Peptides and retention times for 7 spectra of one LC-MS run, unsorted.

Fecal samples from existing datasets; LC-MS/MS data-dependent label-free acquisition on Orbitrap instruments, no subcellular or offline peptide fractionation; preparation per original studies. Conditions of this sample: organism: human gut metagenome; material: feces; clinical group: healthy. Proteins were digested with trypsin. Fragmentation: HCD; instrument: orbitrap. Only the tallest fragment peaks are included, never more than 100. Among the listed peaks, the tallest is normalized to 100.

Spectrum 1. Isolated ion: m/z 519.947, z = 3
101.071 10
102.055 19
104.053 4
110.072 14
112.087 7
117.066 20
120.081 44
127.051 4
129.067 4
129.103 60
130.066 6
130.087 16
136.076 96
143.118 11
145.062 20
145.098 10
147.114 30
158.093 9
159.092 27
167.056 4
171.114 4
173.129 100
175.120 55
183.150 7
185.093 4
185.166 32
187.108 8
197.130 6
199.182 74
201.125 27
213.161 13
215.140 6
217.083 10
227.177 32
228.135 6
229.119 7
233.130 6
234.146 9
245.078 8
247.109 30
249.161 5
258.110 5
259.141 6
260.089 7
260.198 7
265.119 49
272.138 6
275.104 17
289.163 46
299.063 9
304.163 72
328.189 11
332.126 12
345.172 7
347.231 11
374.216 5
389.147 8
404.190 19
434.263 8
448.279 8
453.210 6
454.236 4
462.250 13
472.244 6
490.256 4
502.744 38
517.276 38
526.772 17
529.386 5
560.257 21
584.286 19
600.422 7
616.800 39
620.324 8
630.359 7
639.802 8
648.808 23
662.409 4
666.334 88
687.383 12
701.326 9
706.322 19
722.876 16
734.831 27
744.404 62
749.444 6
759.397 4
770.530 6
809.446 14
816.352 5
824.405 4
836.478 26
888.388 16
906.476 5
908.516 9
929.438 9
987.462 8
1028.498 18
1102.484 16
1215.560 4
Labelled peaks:
ion	m/z
y11 2+	666.334
a2	199.182
y2	304.163
y1	175.120
y10 2+	616.800
y8 2+	502.744
b2	227.177
y9 2+	560.257
immonium E	102.055
y7-NH3	888.388
y9-NH3	1102.484
y12 2+	722.876
internal VID	328.189
y1-NH3	158.093
y8-NH3	987.462
immonium R-NH3	112.087
y5 2+	345.172
y7 2+	453.210
y10-NH3	1215.560
Leading candidate: IIVIDVSENRDER [99%]
Recorded at 146.1 min

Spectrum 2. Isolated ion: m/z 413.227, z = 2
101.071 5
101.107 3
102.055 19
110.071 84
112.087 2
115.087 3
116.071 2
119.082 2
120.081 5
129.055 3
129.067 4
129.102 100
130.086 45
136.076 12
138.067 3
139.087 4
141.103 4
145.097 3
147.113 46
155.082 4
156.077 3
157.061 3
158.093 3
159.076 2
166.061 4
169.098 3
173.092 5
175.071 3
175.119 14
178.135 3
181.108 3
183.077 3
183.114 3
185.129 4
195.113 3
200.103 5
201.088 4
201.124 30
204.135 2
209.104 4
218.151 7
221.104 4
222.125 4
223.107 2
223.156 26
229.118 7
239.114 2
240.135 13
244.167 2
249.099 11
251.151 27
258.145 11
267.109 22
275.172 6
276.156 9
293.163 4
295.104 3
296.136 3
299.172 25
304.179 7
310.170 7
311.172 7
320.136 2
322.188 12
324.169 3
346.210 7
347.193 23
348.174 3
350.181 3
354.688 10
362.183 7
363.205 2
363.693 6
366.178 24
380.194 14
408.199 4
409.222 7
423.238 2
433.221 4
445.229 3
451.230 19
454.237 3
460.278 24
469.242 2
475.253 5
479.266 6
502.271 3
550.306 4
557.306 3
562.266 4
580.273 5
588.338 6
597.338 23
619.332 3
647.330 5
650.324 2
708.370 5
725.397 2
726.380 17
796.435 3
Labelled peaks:
ion	m/z
y1-H2O	129.102
immonium H	110.071
y1	147.113
y1-NH3	130.086
a2	201.124
internal HL	251.151
internal HL-CO	223.156
y5 2+	299.172
b3	366.178
y4	460.278
y3	347.193
y5	597.338
internal EH	267.109
internal EHLA	451.230
immonium E	102.055
y6	726.380
internal EHL	380.194
b4 2+	240.135
internal HLA	322.188
internal EH-H2O	249.099
y2-H2O	258.145
y6-H2O 2+	354.688
y2	276.156
internal EHL-H2O	362.183
b2	229.118
y6 2+	363.693
b4	479.266
y6-H2O	708.370
internal AE-CO	173.092
internal AE	201.088
internal LA	185.129
internal AE-H2O	183.077
immonium K	101.107
internal EH-CO	239.114
Leading candidate: VEHLAEK [98%]
Recorded at 49.2 min

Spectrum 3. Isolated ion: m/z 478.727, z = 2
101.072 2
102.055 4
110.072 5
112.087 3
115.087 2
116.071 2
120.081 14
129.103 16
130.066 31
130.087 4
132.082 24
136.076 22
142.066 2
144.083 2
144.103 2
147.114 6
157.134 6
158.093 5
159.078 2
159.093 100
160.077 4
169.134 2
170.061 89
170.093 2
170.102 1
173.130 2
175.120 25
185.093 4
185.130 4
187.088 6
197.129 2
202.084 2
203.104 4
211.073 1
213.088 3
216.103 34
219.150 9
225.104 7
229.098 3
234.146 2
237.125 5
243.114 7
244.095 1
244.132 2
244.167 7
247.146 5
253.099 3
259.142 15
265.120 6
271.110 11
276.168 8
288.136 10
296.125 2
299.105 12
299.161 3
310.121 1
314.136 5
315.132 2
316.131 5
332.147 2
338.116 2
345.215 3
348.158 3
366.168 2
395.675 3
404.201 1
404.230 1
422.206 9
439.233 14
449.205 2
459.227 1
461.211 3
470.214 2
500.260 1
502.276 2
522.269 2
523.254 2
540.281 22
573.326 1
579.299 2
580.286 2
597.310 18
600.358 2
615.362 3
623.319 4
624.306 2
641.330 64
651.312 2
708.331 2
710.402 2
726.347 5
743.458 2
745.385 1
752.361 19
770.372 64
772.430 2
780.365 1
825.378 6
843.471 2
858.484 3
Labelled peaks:
ion	m/z
immonium W	159.093
y5	641.330
y6	770.372
y1	175.120
immonium Y	136.076
y4	540.281
y6-H2O	752.361
y2-NH3	259.142
y3	439.233
a2	288.136
y3-NH3	422.206
y2	276.168
internal TY	265.120
y1-NH3	158.093
internal TY-CO	237.125
internal ETT-H2O	314.136
b2	316.131
internal TT-H2O	185.093
immonium E	102.055
internal TT	203.104
y5-H2O	623.319
internal TTY-H2O	348.158
immonium R-NH3	112.087
internal TTY	366.168
y5-NH3	624.306
y4-NH3	523.254
internal ETT	332.147
y4-H2O	522.269
prec-NH3 2+	470.214
Leading candidate: WETTYTR [99%]
Recorded at 112.1 min

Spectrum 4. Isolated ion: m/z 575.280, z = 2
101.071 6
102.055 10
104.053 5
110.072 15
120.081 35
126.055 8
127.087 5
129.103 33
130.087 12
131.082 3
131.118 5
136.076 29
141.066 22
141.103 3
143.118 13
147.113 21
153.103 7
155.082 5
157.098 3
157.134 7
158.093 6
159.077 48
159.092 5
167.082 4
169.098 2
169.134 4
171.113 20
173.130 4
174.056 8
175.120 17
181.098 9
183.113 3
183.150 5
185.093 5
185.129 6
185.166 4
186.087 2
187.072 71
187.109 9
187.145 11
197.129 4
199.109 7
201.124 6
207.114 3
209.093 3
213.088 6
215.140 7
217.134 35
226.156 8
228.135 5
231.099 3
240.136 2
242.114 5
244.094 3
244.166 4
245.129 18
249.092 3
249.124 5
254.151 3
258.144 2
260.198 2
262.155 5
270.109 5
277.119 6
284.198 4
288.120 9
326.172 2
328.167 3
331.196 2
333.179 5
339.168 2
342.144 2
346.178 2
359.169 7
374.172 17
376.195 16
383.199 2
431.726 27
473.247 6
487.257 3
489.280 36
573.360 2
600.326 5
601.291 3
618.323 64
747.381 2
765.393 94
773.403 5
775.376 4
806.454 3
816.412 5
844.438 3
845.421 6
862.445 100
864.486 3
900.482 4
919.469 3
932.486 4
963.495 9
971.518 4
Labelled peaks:
ion	m/z
y7	862.445
y6	765.393
b2	187.072
y5	618.323
a2	159.077
y4	489.280
immonium F	120.081
internal PF-CO	217.134
y7 2+	431.726
internal TP-CO	171.113
internal PF	245.129
y1	175.120
internal PFE	374.172
y3	376.195
immonium E	102.055
b3	288.120
internal TP-H2O	181.098
y8	963.495
internal TP	199.109
y3-NH3	359.169
y7-NH3	845.421
y8-H2O 2+	473.247
internal FE	277.119
internal ET-H2O	213.088
y1-NH3	158.093
y2	262.155
internal FE-CO	249.124
internal IN	228.135
b3-H2O	270.109
internal TPF-H2O	328.167
y5-NH3	601.291
internal PFEI	487.257
y7-H2O	844.438
internal ET	231.099
internal TPF	346.178
y6 2+	383.199
y6-H2O	747.381
Leading candidate: GETPFEINSR [99%]
Recorded at 145.9 min

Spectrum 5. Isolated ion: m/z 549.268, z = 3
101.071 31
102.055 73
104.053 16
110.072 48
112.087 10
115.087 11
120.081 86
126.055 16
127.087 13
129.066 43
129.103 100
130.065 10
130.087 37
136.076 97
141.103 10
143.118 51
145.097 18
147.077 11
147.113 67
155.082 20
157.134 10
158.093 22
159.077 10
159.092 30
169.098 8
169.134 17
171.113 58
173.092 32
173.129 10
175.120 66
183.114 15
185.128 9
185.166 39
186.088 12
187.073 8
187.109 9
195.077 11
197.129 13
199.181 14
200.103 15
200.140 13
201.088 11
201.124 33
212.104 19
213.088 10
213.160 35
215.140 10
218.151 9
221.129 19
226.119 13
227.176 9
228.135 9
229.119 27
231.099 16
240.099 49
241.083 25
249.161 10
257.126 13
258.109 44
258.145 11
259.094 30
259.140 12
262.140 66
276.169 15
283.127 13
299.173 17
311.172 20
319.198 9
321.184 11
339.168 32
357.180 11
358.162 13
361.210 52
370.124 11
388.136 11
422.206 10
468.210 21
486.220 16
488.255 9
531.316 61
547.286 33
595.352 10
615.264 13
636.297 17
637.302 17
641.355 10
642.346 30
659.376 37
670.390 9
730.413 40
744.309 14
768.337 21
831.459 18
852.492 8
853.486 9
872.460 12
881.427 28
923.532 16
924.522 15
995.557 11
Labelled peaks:
ion	m/z
y1-H2O	129.103
a1	102.055
y1	147.113
y2	262.140
y5	531.316
y3	361.210
b2-H2O	240.099
b2	258.109
y7	730.413
y1-NH3	130.087
y6	659.376
b3-H2O	339.168
immonium Q	101.071
y6-NH3	642.346
b2-NH3	241.083
b4-H2O	468.210
y8	831.459
internal QGI	299.173
b4	486.220
b6	744.309
b5	615.264
internal VEE	358.162
internal AQG	257.126
b3	357.180
internal EEE	388.136
y6-H2O 2+	321.184
internal EEE-H2O	370.124
Leading candidate: EQVEEEATAQGIVDK [99%]
Recorded at 140.5 min

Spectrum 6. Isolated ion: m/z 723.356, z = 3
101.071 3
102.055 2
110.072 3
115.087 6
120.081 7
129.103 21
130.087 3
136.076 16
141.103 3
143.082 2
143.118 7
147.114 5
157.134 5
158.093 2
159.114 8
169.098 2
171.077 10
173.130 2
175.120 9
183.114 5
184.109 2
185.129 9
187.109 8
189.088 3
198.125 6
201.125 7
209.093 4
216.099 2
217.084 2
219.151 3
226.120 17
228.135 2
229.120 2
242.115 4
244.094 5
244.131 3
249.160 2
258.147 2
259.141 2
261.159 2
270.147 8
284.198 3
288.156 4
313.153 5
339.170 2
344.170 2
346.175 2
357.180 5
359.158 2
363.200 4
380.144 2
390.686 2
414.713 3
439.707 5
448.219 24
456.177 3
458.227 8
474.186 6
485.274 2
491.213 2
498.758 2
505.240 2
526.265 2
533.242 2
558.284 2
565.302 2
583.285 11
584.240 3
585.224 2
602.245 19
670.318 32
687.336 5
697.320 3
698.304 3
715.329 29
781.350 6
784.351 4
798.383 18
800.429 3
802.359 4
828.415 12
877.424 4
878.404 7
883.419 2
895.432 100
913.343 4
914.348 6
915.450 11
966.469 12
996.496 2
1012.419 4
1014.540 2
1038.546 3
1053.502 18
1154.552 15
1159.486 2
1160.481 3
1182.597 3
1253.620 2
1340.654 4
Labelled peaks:
ion	m/z
y8	895.432
y6	670.318
b6	715.329
y8 2+	448.219
b5	602.245
y7	798.383
y10	1053.502
internal PQ	226.120
immonium Y	136.076
y11	1154.552
b7	828.415
y9	966.469
y5	583.285
b8	915.450
b3-H2O 2+	171.077
y1	175.120
internal SV-CO	159.114
internal SV	187.109
internal SVT-H2O	270.147
b8 2+	458.227
y8-NH3	878.404
internal IS	201.125
y7-NH3	781.350
internal PQ-CO	198.125
b4	474.186
y8-NH3 2+	439.707
internal DQ	244.094
a6	687.336
internal DQI	357.180
internal IS-H2O	183.114
internal PQS	313.153
internal SVT	288.156
y3	363.200
y13	1340.654
y8-H2O	877.424
internal DK	244.131
b4-H2O	456.177
immonium Q	101.071
b6-NH3	698.304
internal TS	189.088
internal AP-CO	141.103
b7 2+	414.713
b6-H2O	697.320
b5-H2O	584.240
internal IS-CO	173.130
internal KDQI	485.274
internal AP	169.098
y4	526.265
b9-H2O	996.496
b3	359.158
internal PQSGY	533.242
y7-H2O 2+	390.686
y3-NH3	346.175
y1-NH3	158.093
b5-NH3	585.224
b10 2+	558.284
internal QS	216.099
y2-NH3	259.141
y12	1253.620
b9-H2O 2+	498.758
Leading candidate: DDKDQIISVTSAPQSGYSTR [99%]
Recorded at 160.6 min

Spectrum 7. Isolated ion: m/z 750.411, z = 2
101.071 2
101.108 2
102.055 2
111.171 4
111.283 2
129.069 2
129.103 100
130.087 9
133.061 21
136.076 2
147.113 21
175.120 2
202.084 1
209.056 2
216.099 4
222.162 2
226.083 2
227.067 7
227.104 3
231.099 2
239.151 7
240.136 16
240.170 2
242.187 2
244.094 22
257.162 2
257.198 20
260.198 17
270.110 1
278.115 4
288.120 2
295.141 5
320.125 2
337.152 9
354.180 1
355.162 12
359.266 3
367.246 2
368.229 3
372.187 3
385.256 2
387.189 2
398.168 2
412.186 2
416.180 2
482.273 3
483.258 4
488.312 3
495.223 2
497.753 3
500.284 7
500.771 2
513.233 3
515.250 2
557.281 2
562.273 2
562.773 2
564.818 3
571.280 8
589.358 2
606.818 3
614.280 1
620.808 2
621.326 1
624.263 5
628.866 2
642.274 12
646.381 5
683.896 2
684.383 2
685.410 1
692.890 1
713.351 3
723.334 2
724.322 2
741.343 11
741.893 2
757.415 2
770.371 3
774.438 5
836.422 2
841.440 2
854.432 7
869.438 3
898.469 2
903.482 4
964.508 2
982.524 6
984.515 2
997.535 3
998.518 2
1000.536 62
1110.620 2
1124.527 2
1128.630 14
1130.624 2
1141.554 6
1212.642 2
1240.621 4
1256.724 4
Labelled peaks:
ion	m/z
y1-H2O	129.103
y9	1000.536
b2	244.094
y1	147.113
internal KK	257.198
y2	260.198
y10	1128.630
b3-NH3	355.162
internal PEQGTE	642.274
y1-NH3	130.087
b10 2+	571.280
b4	500.284
b2-NH3	227.067
b7	854.432
y9-H2O	982.524
b10	1141.554
y6	646.381
y7	774.438
b4-NH3	483.258
y11	1256.724
b11	1240.621
y8	903.482
a2	216.099
y3	359.266
internal PEQGT	513.233
internal PE	227.104
y4	488.312
b3	372.187
b9-H2O 2+	497.753
y10 2+	564.818
b4-H2O	482.273
b2-H2O	226.083
b10-NH3 2+	562.773
b10-H2O 2+	562.273
y12-NH3 2+	684.383
y9 2+	500.771
y7-NH3	757.415
y10-H2O	1110.620
internal QK	257.162
immonium Q	101.071
immonium K	101.108
y5	589.358
internal QKK	385.256
internal GTEV	387.189
internal PEQG	412.186
y2-H2O	242.187
internal EQGT	416.180
b11 2+	620.808
internal TE	231.099
b7-H2O	836.422
y12-H2O 2+	683.896
immonium E	102.055
prec-NH3 2+	741.893
y11 2+	628.866
b10-NH3	1124.527
internal GTE	288.120
y12 2+	692.890
b3-H2O	354.180
internal GTE-H2O	270.110
Leading candidate: DQKKPEQGTEVLK [99%]
Recorded at 67.5 min